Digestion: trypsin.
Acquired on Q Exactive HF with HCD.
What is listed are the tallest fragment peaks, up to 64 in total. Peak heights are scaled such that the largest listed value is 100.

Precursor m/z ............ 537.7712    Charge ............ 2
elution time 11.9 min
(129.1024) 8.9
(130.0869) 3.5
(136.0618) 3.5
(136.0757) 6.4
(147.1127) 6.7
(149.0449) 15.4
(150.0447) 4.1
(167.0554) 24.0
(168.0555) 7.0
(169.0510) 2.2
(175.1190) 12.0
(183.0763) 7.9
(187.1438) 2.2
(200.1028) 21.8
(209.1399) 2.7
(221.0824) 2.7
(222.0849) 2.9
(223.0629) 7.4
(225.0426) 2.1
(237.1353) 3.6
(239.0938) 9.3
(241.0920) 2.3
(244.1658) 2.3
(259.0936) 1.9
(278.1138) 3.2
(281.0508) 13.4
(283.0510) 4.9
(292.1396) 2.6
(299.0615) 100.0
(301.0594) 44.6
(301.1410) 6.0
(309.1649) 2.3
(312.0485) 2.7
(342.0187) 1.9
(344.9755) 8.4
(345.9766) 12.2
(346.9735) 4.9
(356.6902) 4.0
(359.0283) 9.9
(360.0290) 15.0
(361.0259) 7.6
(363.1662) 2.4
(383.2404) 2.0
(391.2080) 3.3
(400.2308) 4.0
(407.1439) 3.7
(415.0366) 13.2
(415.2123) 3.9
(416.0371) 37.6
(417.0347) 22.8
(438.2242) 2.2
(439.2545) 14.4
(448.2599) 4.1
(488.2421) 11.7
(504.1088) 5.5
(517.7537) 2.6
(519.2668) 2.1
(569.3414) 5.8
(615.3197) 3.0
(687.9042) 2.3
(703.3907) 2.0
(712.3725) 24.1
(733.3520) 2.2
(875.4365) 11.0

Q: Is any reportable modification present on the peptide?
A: No modifications to list.

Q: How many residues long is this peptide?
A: A total of 9 residues.

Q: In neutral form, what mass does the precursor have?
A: 1073.528 Da = 2 × (m/z − 1.00728).

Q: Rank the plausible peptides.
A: {"AQYPSQPQR": "very strong"}

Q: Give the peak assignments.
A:
* 136.0757 = immonium Y
* 175.1190 = y1
* 183.0763 = b2-NH3
* 200.1028 = b2
* 356.6902 = y6 2+
* 363.1662 = b3
* 400.2308 = y3
* 438.2242 = y7 2+
* 615.3197 = y5
* 712.3725 = y6
* 875.4365 = y7

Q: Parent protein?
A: Nuclear receptor subfamily 2 group F member 6 (NR2F6, P10588), residues 341 to 349.

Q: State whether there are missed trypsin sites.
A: The peptide contains none.

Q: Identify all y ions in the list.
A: y1, y3, y5, y6 and y7.